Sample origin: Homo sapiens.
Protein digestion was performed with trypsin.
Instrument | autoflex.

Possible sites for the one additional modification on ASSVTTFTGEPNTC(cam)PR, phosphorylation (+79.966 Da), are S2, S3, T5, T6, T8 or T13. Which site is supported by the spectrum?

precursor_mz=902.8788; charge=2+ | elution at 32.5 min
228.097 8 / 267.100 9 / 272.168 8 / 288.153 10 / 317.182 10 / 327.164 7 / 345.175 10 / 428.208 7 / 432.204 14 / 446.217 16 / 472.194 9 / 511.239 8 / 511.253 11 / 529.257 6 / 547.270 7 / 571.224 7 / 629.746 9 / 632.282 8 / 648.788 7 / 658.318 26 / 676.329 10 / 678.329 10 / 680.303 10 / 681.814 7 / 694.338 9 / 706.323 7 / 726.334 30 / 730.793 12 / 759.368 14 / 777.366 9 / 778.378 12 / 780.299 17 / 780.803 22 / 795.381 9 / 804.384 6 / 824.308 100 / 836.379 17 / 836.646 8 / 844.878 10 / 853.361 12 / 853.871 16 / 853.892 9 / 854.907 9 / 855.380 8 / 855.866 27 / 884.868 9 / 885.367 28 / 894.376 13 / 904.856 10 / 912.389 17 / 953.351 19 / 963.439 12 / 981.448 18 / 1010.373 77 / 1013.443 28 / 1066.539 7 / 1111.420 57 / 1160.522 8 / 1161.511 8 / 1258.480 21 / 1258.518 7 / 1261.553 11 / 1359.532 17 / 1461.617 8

With the modification on T13 there is a fit to y(6) at 824.308, y(7) at 953.351 and y(8) at 1010.373; with it on T8 there is not. The assignment to T13 agrees with y(6) at 824.308, y(8) at 1010.373 and y(9) at 1111.420, while the assignment to T6 does not. Agreement with y(6) at 824.308, y(8) at 1010.373 and y(9) at 1111.420 is found for T13 but not for T5. The modification is assigned to T13: ASSVTTFTGEPNT(ph)C(cam)PR.

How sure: secure, 99%
Peak labels: 228.097: b(3)-H2O | 272.168: y(2) | 288.153: internal-SVT | 317.182: a(4) | 327.164: b(4)-H2O | 345.175: b(4) | 428.208: b(5)-H2O | 432.204: y(3) | 529.257: b(6)-H2O | 547.270: b(6) | 629.746: y(10)^2+ | 676.329: b(7)-H2O | 694.338: b(7) | 726.334: y(6)-H3PO4 | 730.793: y(12)^2+ | 777.366: b(8)-H2O | 795.381: b(8) | 824.308: y(6) | 853.892: parent-H3PO4^2+ | 855.380: y(7)-H3PO4 | 912.389: y(8)-H3PO4 | 953.351: y(7) | 963.439: b(10)-H2O | 981.448: b(10) | 1010.373: y(8) | 1013.443: y(9)-H3PO4 | 1111.420: y(9) | 1258.480: y(10) | 1261.553: y(11)-H3PO4 | 1359.532: y(11)